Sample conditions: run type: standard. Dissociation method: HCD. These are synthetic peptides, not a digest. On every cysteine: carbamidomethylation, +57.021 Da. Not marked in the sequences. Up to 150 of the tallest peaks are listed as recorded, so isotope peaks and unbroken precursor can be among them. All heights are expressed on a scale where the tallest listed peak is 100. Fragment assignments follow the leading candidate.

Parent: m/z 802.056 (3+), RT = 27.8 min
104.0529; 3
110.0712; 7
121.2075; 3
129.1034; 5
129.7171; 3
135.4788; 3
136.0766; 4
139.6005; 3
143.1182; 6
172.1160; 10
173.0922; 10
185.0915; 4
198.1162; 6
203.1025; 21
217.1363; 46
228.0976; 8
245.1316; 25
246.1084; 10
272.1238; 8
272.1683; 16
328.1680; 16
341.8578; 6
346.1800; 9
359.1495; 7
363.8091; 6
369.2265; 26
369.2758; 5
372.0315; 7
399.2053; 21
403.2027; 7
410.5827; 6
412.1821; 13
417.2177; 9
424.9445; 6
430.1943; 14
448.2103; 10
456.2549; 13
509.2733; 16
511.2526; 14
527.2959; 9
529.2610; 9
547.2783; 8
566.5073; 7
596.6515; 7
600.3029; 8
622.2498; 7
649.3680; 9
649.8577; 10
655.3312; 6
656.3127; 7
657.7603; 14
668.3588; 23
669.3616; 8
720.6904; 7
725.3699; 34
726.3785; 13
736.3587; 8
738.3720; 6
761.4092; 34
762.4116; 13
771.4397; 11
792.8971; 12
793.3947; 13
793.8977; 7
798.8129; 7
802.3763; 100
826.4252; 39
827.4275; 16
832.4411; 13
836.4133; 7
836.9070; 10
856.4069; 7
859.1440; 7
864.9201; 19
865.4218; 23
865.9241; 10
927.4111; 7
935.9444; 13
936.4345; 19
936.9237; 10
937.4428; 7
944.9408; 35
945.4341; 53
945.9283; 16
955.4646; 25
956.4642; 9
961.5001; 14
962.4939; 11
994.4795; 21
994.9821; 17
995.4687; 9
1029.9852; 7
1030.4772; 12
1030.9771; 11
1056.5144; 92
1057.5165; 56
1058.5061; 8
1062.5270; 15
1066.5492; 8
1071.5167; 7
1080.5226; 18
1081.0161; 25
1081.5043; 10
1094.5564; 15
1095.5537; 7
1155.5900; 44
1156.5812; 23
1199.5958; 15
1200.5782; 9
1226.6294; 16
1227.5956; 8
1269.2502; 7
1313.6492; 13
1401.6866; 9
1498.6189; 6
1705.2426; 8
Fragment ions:
y2: 272.1683
y3: 369.2265
y4: 456.2549
y5: 527.2959
y7: 761.4092
y8: 832.4411
y9: 961.5001
y10: 1062.5270
y11: 1199.5958
y11++: 600.3029
y14++: 736.3587
y15++: 792.8971
y16++: 836.4133
y17++: 864.9201
y18++: 944.9408
y19++: 994.4795
y20++: 1029.9852
y21++: 1080.5226
b2: 245.1316
b3: 346.1800
b4: 417.2177
y5-H2O: 509.2733
y12-H2O++: 655.3312
y17-NH3++: 856.4069
y18-H2O++: 935.9444
y18-NH3++: 936.4345
y21-H2O++: 1071.5167
b3-H2O: 328.1680
b4-H2O: 399.2053
a2: 217.1363
imm M: 104.0529
imm H: 110.0712
y7 iso1: 762.4116
y15++ iso1: 793.3947
y15++ iso2: 793.8977
y17++ iso1: 865.4218
y17++ iso2: 865.9241
y18++ iso1: 945.4341
y18++ iso2: 945.9283
y19++ iso1: 994.9821
y21++ iso1: 1081.0161
Possible identities:
- MLTAVCGSLGSQHTEAPHASPPR | 0.99
PTMs: only the fixed ones
Theoretical neutral mass: 2403.1423 Da
Intensity explained: 40%
Cleavages seen: 17 of 22
Observed mass: 2403.146 Da
Residues the ladder does not order: M1-L2, G10-Q12, P17-H18, P22-R23
Further peaks fit a co-eluting peptide: TTSSAVTETGPPAMPR [z=2] - b2 203.1025, y6 668.3588, y8 826.4252, y9 955.4646, y10 1056.5144, y11 1155.5900, b13 1200.5782, y12 1226.6294, y13 1313.6492